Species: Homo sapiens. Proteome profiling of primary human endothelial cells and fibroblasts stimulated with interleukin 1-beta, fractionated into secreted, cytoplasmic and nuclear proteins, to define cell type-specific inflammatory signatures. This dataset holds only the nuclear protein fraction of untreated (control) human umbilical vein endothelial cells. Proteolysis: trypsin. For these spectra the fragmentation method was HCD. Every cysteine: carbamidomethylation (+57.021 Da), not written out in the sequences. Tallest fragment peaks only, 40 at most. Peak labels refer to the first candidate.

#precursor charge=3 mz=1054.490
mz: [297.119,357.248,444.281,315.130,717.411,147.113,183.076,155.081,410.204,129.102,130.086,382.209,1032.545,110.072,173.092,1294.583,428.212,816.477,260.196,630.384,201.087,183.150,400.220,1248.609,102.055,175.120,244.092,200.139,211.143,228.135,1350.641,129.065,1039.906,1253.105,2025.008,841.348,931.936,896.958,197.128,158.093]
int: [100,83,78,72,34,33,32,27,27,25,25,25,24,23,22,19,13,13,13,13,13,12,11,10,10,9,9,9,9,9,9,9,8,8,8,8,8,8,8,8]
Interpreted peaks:
147.113,y1 +K
260.196,y2 +L
357.248,y3 +P
444.281,y4 +S
630.384,y6 +SV
717.411,y7 +S
816.477,y8 +V
1032.545,y10 +SE
931.936,y18++
201.087,b2 +EA
315.130,b3 +N
428.212,b4 +L
129.102,y1-H2O
130.086,y1-NH3
1294.583,y24-NH3++
183.076,b2-H2O
297.119,b3-H2O
410.204,b4-H2O
102.055,a1
173.092,a2
400.220,a4
183.150,internal PL-CO
200.139,internal NL-CO
211.143,internal PL
228.135,internal NL
244.092,internal NE
110.072,imm. H
Proposed sequence: EANLQQNEEKNHSDSSTSESEVSSVSPLK selected as M+1 (85%); or none of these (15%)
Molecular formula: C127H206N38O56
Organism: Homo sapiens
Order not shown by the fragments: E1-A2, Q5-N11, H12-E19, S20-E21, S24-V25